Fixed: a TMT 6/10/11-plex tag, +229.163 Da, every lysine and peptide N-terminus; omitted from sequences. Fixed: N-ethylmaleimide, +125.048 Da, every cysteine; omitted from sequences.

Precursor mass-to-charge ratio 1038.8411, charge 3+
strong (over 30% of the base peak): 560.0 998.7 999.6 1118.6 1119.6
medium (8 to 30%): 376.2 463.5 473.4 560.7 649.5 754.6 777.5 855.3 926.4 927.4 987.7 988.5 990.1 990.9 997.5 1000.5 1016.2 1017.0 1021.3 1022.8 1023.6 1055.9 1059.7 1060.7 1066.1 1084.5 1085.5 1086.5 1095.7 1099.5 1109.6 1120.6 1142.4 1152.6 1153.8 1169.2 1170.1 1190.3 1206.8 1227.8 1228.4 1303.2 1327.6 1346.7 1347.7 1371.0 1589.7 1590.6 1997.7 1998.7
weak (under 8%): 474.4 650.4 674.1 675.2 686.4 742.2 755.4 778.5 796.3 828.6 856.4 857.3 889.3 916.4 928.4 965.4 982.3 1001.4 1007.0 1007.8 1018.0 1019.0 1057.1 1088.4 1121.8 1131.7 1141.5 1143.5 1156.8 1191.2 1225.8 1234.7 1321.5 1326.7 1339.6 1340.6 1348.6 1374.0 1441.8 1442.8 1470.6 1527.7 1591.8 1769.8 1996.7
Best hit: YMSMLAASGPTWDQCPPFQWSK [0.99]
Modified residues: only the fixed ones
Molecular formula: C137[13C]8H210N30[15N]2O38S3
Calculated mass: 3113.4855 Da
Bond coverage: 13 of 21
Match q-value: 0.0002
Protein match: Putative phospholipase B-like 2 (Plbd2, Q3TCN2)
Residues: 548-569
Species: Mus musculus
Residues whose order the peaks leave open: Y1-M4, P10-T11, D13-Q14, P16-F18, Q19-W20
Peak annotations: 1118.6 is y7, 560.0 is y7++, 998.7 is b15++, 987.7 is y13++, 997.5 is b7, 1084.5 is b8, 754.6 is b12-H2O++, 1016.2 is y14++, 926.4 is b6, 1059.7 is y15++, 777.5 is y4, 1346.7 is y8, 927.4 is b6 isotope, 855.3 is b5, 376.2 is y1, 1589.7 is y10, 990.1 is b15-H2O++, 1590.6 is y10 isotope, 1007.0 is y14-H2O++, 1141.5 is b9, 1326.7 is b20++, 1996.7 is b15, 856.4 is b5 isotope, 1339.6 is b11, 1340.6 is b11 isotope, 778.5 is y4 isotope, 742.2 is b4

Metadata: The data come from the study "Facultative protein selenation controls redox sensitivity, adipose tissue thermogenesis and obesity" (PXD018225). The material is from Mus musculus. Protein digestion was performed with trypsin. Tandem mass spectra were obtained on LTQ Orbitrap Velos by means of CID fragmentation. Fragment tolerance: 0.5 m/z.